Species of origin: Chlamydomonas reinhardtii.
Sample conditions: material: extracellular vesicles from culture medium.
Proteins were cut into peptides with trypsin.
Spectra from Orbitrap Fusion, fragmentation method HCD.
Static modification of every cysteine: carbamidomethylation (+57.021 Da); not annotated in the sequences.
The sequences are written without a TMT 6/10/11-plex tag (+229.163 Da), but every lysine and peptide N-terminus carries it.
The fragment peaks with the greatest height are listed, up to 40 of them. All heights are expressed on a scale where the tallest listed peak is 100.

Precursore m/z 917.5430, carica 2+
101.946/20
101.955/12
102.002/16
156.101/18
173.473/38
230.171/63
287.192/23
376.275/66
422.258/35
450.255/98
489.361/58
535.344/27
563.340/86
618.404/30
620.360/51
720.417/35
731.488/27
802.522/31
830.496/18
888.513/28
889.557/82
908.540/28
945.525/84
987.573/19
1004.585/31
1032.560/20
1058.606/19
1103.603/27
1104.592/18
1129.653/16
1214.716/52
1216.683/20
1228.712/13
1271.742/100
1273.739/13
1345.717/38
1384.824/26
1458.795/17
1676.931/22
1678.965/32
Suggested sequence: GYIGPIDSALELK (99%)
Modifications: only the fixed ones
Backbone bonds with an ion: 11 of 12
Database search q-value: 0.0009
Protein match: Nucleotide-diphospho-sugar transferase domain-containing protein (CHLRE_12g493750v5, A0A2K3D1U5)
Organism: Chlamydomonas reinhardtii
Observed mass: 1833.071 Da
Order not fixed by the main ion series: P5-I6
Fragment ions:
| m/z | ion |
|---|---|
| 230.171 | cleaved tag |
| 287.192 | b1 |
| 376.275 | y1 |
| 422.258 | a2 |
| 450.255 | b2 |
| 489.361 | y2 |
| 535.344 | a3 |
| 563.340 | b3 |
| 618.404 | y3 |
| 620.360 | b4 |
| 731.488 | y4 |
| 802.522 | y5 |
| 830.496 | b6 |
| 889.557 | y6 |
| 908.540 | prec-H2O(2+) |
| 945.525 | b7 |
| 1004.585 | y7 |
| 1032.560 | b8 |
| 1103.603 | b9 |
| 1214.716 | y9 |
| 1216.683 | b10 |
| 1271.742 | y10 |
| 1345.717 | b11 |
| 1384.824 | y11 |
| 1458.795 | b12 |